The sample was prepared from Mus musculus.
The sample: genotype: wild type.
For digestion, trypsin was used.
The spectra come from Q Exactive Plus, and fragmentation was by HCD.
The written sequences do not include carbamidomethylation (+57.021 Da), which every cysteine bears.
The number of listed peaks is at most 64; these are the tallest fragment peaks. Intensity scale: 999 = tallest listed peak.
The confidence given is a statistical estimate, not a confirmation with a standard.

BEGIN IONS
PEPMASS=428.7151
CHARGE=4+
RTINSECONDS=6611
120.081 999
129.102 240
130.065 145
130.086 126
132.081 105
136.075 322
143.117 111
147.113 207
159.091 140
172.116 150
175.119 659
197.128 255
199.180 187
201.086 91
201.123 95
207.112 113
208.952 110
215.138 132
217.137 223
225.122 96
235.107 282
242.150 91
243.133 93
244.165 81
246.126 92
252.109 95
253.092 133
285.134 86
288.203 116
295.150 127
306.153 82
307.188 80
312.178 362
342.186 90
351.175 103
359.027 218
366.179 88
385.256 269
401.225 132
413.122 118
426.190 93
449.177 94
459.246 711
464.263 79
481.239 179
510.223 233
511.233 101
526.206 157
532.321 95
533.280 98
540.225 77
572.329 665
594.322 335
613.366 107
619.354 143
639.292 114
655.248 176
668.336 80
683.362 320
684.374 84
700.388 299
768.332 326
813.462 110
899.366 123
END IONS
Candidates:
- MLDHCLELQLFHR (prob. 0.99)
Chemical formula: C75H118N22O20S2
Share of listed intensity explained: 42%
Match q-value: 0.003
Source protein: Spectrin alpha chain, non-erythrocytic 1 (Sptan1, P16546)
Species: Mus musculus
Neutral mass: 1710.831 Da
Termini: one end was not made by the enzyme
Annotation: 175.119 [y1]; 312.178 [y2]; 459.246 [y3]; 572.329 [y4]; 700.388 [y5]; 899.366 [b7]; 295.150 [y2-NH3]; 683.362 [y5-NH3]; 342.186 [y5-NH3^2]; 668.336 [y10-NH3^2]; 217.137 [a2]; 366.179 [int(LDH)]; 413.122 [int(DHC)]; 526.206 [int(LDHC)]; 540.225 [int(HCLE)]; 120.081 [F immonium]